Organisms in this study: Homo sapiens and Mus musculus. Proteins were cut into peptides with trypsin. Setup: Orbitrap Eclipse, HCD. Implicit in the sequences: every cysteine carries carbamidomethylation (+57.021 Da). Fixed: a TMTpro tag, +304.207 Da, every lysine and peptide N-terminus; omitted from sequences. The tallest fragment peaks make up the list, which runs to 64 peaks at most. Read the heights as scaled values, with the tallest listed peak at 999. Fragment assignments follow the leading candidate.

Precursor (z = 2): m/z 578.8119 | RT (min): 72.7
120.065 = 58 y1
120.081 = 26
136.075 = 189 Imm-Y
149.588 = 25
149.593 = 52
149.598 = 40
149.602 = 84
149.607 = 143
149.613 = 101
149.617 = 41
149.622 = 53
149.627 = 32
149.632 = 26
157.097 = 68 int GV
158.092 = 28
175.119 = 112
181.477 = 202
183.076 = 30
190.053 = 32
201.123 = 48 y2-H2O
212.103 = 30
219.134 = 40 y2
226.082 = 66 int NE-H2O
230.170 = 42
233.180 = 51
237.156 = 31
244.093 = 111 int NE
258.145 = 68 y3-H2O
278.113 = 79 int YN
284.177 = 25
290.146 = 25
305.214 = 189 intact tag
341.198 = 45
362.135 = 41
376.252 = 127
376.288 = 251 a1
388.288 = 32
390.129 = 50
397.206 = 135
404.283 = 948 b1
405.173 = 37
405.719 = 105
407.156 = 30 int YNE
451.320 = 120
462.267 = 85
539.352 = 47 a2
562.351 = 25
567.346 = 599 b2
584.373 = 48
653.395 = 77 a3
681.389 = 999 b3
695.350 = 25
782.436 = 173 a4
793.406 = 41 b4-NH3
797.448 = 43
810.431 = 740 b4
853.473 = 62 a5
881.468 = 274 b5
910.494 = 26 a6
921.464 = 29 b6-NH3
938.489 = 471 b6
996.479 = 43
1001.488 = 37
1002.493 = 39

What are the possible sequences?
- VYNEAGVT (confidence 0.99)

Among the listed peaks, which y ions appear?
y1 and y2.

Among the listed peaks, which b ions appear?
b1, b2, b3, b4, b5 and b6.